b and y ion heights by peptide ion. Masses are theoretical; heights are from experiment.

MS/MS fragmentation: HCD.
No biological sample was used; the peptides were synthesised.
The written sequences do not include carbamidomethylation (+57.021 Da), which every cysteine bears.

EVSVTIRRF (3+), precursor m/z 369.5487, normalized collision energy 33
[
692.420 [2] = y5
489.298 [5] = y8(2+)
439.764 [100] = y7(2+)
396.248 [13] = y6(2+)
346.714 [23] = y5(2+)
322.187 [3] = y2
296.190 [2] = y4(2+)
166.086 [3] = y1
]

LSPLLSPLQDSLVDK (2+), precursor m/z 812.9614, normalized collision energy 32
[
1424.800 [3] = y13
1327.747 [2] = y12
1214.663 [11] = y11
1101.579 [22] = y10
1014.547 [100] = y9
917.494 [3] = y8
804.410 [8] = y7
712.903 [9] = y13(2+)
676.351 [7] = y6
611.376 [7] = b6
607.835 [1] = y11(2+)
561.324 [9] = y5
524.344 [5] = b5
507.777 [4] = y9(2+)
474.292 [3] = y4
411.260 [31] = b4
361.208 [3] = y3
298.176 [13] = b3
262.140 [6] = y2
201.123 [10] = b2
147.113 [4] = y1
]

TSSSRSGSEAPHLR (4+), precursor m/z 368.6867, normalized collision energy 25
[
750.338 [2] = b8
722.394 [2] = y6
663.306 [2] = b7
642.326 [9] = y12(2+)
598.810 [13] = y11(2+)
593.352 [14] = y5
522.315 [100] = y4
477.244 [1] = y9(2+)
457.564 [90] = y13(3+)
433.728 [2] = y8(2+)
428.553 [98] = y12(3+)
425.262 [30] = y3
405.217 [2] = y7(2+)
399.543 [13] = y11(3+)
375.672 [3] = b8(2+)
370.532 [2] = y10(3+)
361.701 [1] = y6(2+)
332.156 [3] = b7(2+)
297.180 [21] = y5(2+)
288.203 [13] = y2
261.661 [78] = y4(2+)
213.135 [12] = y3(2+)
189.087 [14] = b2
175.119 [8] = y1
]

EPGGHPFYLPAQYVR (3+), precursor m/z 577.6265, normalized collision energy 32
[
1253.668 [1] = y10
1009.547 [2] = y8
998.473 [2] = b9
885.389 [3] = b8
846.483 [3] = y7
733.399 [100] = y6
636.346 [27] = y5
565.309 [22] = y4
478.204 [1] = b5
437.251 [8] = y3
367.203 [38] = y6(2+)
274.187 [2] = y2
175.119 [6] = y1
]